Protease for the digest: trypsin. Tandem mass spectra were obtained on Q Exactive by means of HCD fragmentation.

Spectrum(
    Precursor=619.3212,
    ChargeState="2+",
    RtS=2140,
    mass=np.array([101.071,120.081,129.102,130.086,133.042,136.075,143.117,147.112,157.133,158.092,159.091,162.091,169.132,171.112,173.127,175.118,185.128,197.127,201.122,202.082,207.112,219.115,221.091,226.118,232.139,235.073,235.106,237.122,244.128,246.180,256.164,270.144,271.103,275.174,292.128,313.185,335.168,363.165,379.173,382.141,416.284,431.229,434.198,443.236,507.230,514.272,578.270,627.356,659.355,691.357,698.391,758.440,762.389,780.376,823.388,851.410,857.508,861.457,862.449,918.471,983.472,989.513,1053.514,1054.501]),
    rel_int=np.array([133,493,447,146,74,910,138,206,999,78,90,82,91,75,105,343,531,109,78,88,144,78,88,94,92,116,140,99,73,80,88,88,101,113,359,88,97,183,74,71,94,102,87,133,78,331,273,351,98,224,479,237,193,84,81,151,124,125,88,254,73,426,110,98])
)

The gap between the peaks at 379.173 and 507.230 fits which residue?
The residue matching the gap of 128.057 is glutamine (Q), residue mass 128.059.

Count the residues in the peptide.
Residue count: 12.

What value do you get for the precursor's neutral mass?
1236.628 Da; that is (m/z − 1.00728) times 2.

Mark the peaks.
y1 +R (175.118); y2 +G (232.139); y3 +M[Oxidation] (379.173); y4 +Q (507.230); y5 +A (578.270); y6 +L (691.357); y7 +A (762.389); y10 +AGY (1053.514); b2 +AI (185.128); b3 +A (256.164); b4 +G (313.185); y1-17 (158.092); y4-64 (443.236); y5-64 (514.272); y6-64 (627.356); y7-64 (698.391); y8-64 (861.457); y9-64 (918.471); y10-64 (989.513); a2 (157.133); int AGY (292.128); int AGYA (363.165); immonium Q (101.071); immonium Y (136.075)

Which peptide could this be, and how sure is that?
AIAGYALAQM[Oxidation]GR, probability 99%

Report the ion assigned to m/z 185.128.
What appears at m/z 185.128 is b2, namely the first 2 residues (AI), charge 1+.

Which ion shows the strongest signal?
Peak at m/z 157.133, assigned a2: the first 2 residues (AI), charge 1+, minus CO.

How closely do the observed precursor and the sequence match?
The deviation from the calculated m/z of 619.3215 is -0.5 ppm.

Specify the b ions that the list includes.
b2, b3 and b4.